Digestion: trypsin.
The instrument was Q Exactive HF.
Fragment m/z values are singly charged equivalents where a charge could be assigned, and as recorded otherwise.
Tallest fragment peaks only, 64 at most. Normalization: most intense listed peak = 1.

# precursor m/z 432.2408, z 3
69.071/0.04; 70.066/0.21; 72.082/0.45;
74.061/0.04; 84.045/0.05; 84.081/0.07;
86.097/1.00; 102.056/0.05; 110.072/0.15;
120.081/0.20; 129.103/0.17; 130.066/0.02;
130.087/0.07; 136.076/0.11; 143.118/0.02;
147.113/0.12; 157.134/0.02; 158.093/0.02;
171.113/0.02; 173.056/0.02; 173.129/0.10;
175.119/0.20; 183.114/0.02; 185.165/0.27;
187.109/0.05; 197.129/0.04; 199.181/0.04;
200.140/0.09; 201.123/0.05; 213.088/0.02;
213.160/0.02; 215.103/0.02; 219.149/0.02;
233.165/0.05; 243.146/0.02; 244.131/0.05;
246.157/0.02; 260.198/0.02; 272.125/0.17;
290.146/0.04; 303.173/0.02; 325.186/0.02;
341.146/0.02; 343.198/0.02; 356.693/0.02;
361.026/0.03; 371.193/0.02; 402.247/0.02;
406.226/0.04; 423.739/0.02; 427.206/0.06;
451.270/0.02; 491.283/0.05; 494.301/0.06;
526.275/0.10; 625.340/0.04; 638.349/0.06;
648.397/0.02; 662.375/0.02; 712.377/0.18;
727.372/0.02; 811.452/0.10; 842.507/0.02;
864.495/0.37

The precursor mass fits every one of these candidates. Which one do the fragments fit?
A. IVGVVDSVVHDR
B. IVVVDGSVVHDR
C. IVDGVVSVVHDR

The answer is C, IVDGVVSVVHDR. Ion matches (b and y): 8 for A, 8 for B and 10 for C.

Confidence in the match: 99%
Peak assignments:
72.082  imm V
86.097  imm L/I
110.072  imm H
158.093  y1-NH3
173.056  int(DG)
175.119  y1
185.165  a2
187.109  int(VS)
213.160  b2
215.103  int(VD)
272.125  int(VDG)
290.146  y2
343.198  int(GVVS)
356.693  y6²⁺
371.193  int(VDGV)
406.226  y7²⁺
427.206  y3
526.275  y4
625.340  y5
712.377  y6
811.452  y7